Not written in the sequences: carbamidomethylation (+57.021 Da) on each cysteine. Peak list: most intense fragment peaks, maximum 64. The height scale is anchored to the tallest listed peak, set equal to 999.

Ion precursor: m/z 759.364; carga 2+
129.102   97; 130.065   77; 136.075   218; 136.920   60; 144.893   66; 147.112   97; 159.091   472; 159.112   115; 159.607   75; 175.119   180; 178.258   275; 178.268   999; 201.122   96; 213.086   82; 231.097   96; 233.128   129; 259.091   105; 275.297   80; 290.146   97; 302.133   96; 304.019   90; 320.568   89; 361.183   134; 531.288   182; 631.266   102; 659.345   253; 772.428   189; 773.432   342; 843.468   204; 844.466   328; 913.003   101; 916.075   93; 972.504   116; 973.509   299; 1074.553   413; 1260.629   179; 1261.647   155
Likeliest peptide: EEWTEAIQAVADR
Est. probability: 99%
Lower-ranked matches: n/a
Mods: none | Chemical formula: C65H100N18O24 | Calculated monoisotopic mass: 1516.7158 Da | Share of listed intensity explained: 31% | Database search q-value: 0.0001 | Protein match: non-specific serine/threonine protein kinase (AKT3, A0A096MRG7) | Location: 96-108 | Order not shown by the fragments: W3-T4, A9-V10
Labelled peaks:
129.102   97 [?]; 130.065   77 [?]; 136.075   218 [?]; 136.920   60 [?]; 144.893   66 [?]; 147.112   97 [?]; 159.091   472 [imm(W)]; 159.112   115 [?]; 159.607   75 [?]; 175.119   180 [y1]; 178.258   275 [?]; 178.268   999 [?]; 201.122   96 [?]; 213.086   82 [?]; 231.097   96 [a2]; 233.128   129 [?]; 259.091   105 [b2]; 275.297   80 [?]; 290.146   97 [y2]; 302.133   96 [internal TEA]; 304.019   90 [?]; 320.568   89 [?]; 361.183   134 [y3]; 531.288   182 [y5]; 631.266   102 [?]; 659.345   253 [y6]; 772.428   189 [y7]; 773.432   342 [?]; 843.468   204 [y8]; 844.466   328 [?]; 913.003   101 [?]; 916.075   93 [?]; 972.504   116 [y9]; 973.509   299 [?]; 1074.553   413 [?]; 1260.629   179 [?]; 1261.647   155 [?]

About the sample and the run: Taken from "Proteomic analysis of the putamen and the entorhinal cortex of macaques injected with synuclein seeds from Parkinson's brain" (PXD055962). Conditions of this sample: organism: Papio (baboon). The peptides result from digestion with trypsin. Data were collected with HCD fragmentation on Orbitrap Fusion Lumos.